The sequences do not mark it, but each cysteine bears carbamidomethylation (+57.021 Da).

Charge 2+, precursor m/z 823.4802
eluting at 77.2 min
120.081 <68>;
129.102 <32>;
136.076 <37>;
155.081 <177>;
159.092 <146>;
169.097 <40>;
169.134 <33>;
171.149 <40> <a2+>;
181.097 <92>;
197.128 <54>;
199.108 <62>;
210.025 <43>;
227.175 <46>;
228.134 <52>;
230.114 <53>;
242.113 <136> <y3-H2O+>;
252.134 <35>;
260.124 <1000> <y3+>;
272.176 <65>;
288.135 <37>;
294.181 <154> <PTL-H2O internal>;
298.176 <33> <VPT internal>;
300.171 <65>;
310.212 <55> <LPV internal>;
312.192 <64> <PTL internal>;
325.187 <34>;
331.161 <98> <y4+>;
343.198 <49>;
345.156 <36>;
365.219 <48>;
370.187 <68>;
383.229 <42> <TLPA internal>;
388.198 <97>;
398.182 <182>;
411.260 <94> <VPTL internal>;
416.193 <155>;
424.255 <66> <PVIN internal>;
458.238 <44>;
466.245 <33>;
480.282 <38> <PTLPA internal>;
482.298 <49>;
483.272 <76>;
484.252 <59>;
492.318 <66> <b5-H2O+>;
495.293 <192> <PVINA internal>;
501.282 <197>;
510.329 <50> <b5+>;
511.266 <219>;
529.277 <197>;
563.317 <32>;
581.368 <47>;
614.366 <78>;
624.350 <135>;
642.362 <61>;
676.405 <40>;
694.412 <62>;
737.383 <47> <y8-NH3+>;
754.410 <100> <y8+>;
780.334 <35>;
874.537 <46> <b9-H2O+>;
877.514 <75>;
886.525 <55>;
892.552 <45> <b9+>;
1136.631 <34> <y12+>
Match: VVPTLPATLPVINAPGS (fairly confident, 90%)
Elemental formula: C76H128N18O22
Mass error: +0.5 ppm
Intensity explained: 42%
Cleavages seen: 4 of 16
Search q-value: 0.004
Protein match: Uncharacterized protein (PLOB_00033633, A0ABN8P0M1)
Residues: 379-395
Protein's organism: Porites lobata
Specificity: one end was not made by the enzyme
Residues the ladder does not order: V1-L5, P6-L9, P10-N13, P15-S17

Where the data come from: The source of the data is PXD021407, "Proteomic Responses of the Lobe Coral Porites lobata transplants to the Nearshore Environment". Sample origin: Porites lobata. Protein digestion was performed with trypsin. Acquired on Q Exactive with HCD.